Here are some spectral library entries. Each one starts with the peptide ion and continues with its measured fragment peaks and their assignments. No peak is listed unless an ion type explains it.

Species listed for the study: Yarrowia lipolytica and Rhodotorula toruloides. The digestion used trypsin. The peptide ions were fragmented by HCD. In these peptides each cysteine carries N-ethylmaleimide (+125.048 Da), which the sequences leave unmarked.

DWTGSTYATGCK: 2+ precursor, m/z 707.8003
129.101 11 y1-H2O
130.086 5 y1-NH3
136.075 17 imm(Y)
147.112 17 y1
159.091 12 imm(W)
274.118 81 a2
284.103 24 b2-H2O
302.113 36 b2
375.166 12 y2
432.193 10 y3
533.239 23 y4
548.245 10 y10-H2O²⁺
604.282 14 y5
767.342 14 y6
868.395 15 y7
955.424 19 y8
1012.439 65 y9
1095.473 12 y10-H2O
1113.488 100 y10
Assignment confidence: very strong

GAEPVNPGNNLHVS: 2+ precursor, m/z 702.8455
110.071 5 imm(H)
129.064 9 b2
169.132 24 int. PV-CO
197.127 17 int. PV
227.101 6 int. EP
237.133 3 int. HV
258.108 7 b3
311.170 33 int. PVN
342.176 9 y3
355.161 5 b4
419.213 4 y8²⁺
426.235 3 a5
454.227 9 b5
455.257 3 y4
476.233 11 y9²⁺
496.250 5 int. PGNNL
551.245 6 b6-NH3
565.785 4 y11-NH3²⁺
568.271 8 b6
569.304 3 y5
574.295 64 y11²⁺
633.309 13 int. PGNNLH
638.814 4 y12²⁺
740.369 9 y7
819.406 3 y8-H2O
837.419 100 y8
933.447 4 y9-H2O
934.428 3 y9-NH3
951.461 38 y9
1050.525 8 y10
1147.580 30 y11
Assignment confidence: very strong

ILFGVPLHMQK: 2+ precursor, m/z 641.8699
110.070 3 imm(H)
120.079 11 imm(F)
129.101 2 y1-H2O
147.112 4 y1
199.179 44 a2
205.096 5 int. FG
227.174 35 b2
233.165 2 int. LF-CO
257.161 2 y2-H2O
261.159 3 int. LF
304.164 6 int. FGV
318.180 6 int. LFG
348.204 2 int. PLH
374.242 3 b3
377.206 7 y6²⁺
406.211 5 y3
417.248 10 int. LFGV
426.742 3 y7²⁺
431.263 8 b4
455.254 2 y8²⁺
502.340 10 a5
528.785 35 y9²⁺
530.335 6 b5
543.270 7 y4
585.327 12 y10²⁺
607.304 3 int. PLHMQ
656.363 3 y5
753.407 100 y6
852.480 5 y7
909.497 36 y8
1056.564 85 y9
1169.651 5 y10
Assignment confidence: very strong

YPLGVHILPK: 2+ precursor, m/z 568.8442
110.071 4 imm(H)
129.102 8 y1-H2O
130.086 3 y1-NH3
136.075 26 imm(Y)
147.112 8 y1
183.149 11 int. PL-CO
211.144 7 int. PL
226.155 15 y2-H2O
233.128 24 a2
244.165 79 y2
251.151 2 int. HI
261.123 22 b2
268.166 3 int. PLG
294.156 4 int. GVH
334.182 2 b6²⁺
339.239 3 y3-H2O
357.250 11 y3
364.235 5 int. HIL
367.234 4 int. PLGV
374.208 6 b3
382.245 3 y7²⁺
390.724 2 b7²⁺
407.240 10 int. LGVH
431.229 3 b4
438.787 14 y8²⁺
447.268 2 b8²⁺
463.302 1 int. VHIL
470.333 3 y4
487.314 100 y9²⁺
502.304 5 a5
504.293 6 int. PLGVH
530.297 5 b5
559.839 8 precursor-H2O²⁺
607.394 13 y5
617.378 8 int. PLGVHI
639.362 2 a6
667.357 10 b6
706.461 4 y6
752.445 5 a7
763.482 43 y7
780.440 18 b7
865.528 7 a8
875.514 4 b8-H2O
876.565 41 y8
893.524 43 b8
973.617 13 y9
Assignment confidence: very strong